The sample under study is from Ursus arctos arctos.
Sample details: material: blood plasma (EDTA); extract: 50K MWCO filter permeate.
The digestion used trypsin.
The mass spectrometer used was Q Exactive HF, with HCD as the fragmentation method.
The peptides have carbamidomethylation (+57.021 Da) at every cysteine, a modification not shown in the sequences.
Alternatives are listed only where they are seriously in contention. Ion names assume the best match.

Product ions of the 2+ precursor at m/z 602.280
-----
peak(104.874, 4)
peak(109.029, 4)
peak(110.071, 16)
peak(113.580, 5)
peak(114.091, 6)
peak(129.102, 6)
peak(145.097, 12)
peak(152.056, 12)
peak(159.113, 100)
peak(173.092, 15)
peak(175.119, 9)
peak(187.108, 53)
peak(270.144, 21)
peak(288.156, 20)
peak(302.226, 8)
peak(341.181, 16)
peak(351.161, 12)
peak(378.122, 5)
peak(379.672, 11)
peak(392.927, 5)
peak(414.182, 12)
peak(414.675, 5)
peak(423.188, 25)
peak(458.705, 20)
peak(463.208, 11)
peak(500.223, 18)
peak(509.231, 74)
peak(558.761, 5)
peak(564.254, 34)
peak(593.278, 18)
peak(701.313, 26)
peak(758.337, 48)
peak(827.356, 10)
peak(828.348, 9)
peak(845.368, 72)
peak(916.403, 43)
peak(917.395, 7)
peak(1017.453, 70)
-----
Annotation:
110.07  Imm-H
145.10  internal TA-CO
159.11  a2
173.09  internal TA
175.12  y1
187.11  b2
270.14  b3-H2O
288.16  b3
341.18  b4-H2O
351.16  y5++
379.67  y6++
414.18  y7-H2O++
414.68  y7-NH3++
423.19  y7++
458.71  y8++
463.21  y3
500.22  y9-H2O++
509.23  y9++
558.76  y10++
564.25  y4
593.28  p-H2O++
701.31  y5
758.34  y6
827.36  y7-H2O
828.35  y7-NH3
845.37  y7
916.40  y8
1017.45  y9
Rank 1: SVTASGHTCQR 0.99
Chemical formula: C46H78N18O18S
Share of listed intensity explained: 93%
Backbone bonds with an ion: 9 of 10
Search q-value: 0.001
Measured neutral mass: 1202.545 Da
Termini: one end was not made by the enzyme
Order not fixed by the main ion series: C9-Q10